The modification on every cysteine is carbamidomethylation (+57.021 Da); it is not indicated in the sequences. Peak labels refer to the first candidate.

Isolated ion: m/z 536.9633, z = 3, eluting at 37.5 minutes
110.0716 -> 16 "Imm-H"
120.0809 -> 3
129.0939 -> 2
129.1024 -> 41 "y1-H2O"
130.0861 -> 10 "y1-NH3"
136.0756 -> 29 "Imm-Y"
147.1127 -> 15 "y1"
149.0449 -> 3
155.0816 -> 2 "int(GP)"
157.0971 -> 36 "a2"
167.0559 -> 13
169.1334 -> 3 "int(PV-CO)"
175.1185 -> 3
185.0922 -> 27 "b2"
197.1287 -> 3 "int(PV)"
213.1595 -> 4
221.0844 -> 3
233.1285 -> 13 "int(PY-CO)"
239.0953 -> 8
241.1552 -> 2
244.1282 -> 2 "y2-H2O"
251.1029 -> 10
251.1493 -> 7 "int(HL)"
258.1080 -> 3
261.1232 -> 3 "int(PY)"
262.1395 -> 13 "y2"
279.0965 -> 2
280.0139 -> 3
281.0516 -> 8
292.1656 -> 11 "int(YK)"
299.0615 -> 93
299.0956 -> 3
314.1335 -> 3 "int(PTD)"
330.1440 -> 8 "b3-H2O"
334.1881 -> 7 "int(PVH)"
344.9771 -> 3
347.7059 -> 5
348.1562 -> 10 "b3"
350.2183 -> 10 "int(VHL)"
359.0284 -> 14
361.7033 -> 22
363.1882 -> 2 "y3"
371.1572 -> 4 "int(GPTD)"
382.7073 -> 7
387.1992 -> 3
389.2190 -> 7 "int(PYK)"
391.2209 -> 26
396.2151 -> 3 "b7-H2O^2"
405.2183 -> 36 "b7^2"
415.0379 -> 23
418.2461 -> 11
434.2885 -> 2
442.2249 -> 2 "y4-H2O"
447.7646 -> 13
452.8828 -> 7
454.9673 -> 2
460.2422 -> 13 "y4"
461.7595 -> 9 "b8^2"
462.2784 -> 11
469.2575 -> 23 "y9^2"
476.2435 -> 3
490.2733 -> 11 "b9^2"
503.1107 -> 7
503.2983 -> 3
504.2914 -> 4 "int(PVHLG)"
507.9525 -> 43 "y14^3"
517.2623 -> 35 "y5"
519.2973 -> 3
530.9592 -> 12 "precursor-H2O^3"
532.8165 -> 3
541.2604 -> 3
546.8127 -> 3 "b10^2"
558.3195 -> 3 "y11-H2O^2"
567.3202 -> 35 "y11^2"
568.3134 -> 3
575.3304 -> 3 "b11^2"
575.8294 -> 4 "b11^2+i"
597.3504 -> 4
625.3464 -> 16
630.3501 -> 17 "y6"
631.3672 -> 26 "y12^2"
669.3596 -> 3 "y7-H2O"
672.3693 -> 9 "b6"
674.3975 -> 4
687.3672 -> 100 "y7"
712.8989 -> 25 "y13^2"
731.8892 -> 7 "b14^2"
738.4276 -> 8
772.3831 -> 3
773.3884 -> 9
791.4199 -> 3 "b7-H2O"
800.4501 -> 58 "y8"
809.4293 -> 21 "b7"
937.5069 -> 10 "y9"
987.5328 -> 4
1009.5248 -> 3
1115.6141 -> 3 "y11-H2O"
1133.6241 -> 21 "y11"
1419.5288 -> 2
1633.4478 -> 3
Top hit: SPYKPVHLGLGPTDK
Assignment confidence: near certain, 99%
Lower-ranked matches: n/a
Monoisotopic mass: 1607.8671 Da
Bonds covered: 13 of 14
Stretches of unproven order: P5-V6

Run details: The analysed material came from Homo sapiens. Precursors were fragmented using HCD.